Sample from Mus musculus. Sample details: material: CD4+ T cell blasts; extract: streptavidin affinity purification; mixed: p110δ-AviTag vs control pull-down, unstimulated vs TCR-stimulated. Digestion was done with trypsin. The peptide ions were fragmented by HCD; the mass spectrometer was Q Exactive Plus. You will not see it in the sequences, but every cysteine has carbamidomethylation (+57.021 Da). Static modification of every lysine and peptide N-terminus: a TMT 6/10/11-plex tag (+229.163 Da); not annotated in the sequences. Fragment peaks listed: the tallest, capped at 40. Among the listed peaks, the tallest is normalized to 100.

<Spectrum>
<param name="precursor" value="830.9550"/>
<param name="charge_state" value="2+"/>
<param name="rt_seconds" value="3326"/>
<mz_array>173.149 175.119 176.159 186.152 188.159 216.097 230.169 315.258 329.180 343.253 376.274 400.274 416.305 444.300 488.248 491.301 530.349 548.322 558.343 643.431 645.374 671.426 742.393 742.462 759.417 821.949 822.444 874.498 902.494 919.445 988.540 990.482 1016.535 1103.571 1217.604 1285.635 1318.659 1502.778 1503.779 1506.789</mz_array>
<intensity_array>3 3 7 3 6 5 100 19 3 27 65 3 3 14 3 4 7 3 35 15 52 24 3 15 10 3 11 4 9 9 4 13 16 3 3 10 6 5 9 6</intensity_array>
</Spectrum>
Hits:
1. LTNIACNPGDK, secure
Calculated monoisotopic mass: 1659.9020 Da
Error: -3.9 ppm
Bonds covered: 10 of 10
Stretches of unproven order: none
Peak annotations: intact tag (230.169) | y1 (376.274) | y4 (645.374) | b3 (558.343) | b1 (343.253) | b4 (671.426) | a1 (315.258) | b7 (1016.535) | b5 (742.462) | a4 (643.431) | b2 (444.300) | y7 (990.482) | prec-17^2 (822.444) | b10 (1285.635) | y5 (759.417) | b6 (902.494) | y6 (919.445) | a3 (530.349) | y10 (1318.659) | internal-TN (216.097) | y2 (491.301) | a6 (874.498) | a7 (988.540) | prec-18^2 (821.949) | y8 (1103.571) | y3 (548.322) | a2 (416.305) | y9 (1217.604) | y5-17 (742.393) | internal-TNI (329.180)